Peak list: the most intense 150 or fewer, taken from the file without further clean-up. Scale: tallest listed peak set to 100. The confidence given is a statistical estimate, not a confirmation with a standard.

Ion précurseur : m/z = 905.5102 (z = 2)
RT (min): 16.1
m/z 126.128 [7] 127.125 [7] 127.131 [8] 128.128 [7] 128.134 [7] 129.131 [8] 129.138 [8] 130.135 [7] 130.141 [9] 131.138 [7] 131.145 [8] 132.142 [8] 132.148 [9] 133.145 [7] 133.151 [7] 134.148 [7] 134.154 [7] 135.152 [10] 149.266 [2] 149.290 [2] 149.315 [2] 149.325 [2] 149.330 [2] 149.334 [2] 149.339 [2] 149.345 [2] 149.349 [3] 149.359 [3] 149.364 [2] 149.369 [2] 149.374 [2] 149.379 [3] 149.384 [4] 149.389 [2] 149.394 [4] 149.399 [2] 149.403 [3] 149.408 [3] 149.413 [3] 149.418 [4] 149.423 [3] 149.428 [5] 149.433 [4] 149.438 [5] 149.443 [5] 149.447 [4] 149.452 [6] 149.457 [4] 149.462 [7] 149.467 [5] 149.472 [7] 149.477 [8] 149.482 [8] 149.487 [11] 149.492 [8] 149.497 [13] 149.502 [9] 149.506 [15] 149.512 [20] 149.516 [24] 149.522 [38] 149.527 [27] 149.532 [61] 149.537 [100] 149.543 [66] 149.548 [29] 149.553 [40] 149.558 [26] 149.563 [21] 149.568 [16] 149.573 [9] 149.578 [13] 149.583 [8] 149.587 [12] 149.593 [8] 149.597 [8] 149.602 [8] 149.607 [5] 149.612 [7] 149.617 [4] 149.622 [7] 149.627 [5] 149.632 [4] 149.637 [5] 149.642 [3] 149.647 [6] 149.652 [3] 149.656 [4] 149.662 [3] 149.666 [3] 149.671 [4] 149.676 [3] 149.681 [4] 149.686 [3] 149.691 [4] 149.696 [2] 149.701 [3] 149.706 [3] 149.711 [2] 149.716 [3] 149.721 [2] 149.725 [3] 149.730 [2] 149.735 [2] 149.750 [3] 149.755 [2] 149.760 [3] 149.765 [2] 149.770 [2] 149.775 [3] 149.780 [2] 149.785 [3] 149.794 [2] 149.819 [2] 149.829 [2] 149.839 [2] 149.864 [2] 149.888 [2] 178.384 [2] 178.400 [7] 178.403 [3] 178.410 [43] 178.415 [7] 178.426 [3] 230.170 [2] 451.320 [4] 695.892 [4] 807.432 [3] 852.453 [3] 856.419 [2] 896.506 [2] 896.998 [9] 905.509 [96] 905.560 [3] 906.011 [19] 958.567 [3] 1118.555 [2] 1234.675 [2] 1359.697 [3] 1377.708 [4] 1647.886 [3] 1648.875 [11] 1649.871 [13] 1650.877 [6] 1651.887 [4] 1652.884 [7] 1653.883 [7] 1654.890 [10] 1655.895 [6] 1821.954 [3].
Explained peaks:
451.320,y1 +K[TMTpro]
958.567,y5
1234.675,y7 +FE
695.892,y8^2+ +R
852.453,b4
1118.555,b6 +HE
1359.697,b8 +LQ
896.506,prec-H2O^2+
896.998,prec-NH3^2+
905.509,prec^2+
126.128,reporter
127.125,reporter
127.131,reporter
128.128,reporter
128.134,reporter
129.131,reporter
129.138,reporter
130.135,reporter
130.141,reporter
131.138,reporter
131.145,reporter
132.142,reporter
132.148,reporter
133.145,reporter
133.151,reporter
134.148,reporter
134.154,reporter
135.152,reporter
906.011,prec^2+ M+1
Ranked matches:
1. [TMTpro]-DRFEHELQK[TMTpro] - 0.80

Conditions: Taxonomy: Homo sapiens. The proteins were cleaved with trypsin. Precursors were fragmented using HCD; instrument: Orbitrap Fusion Lumos.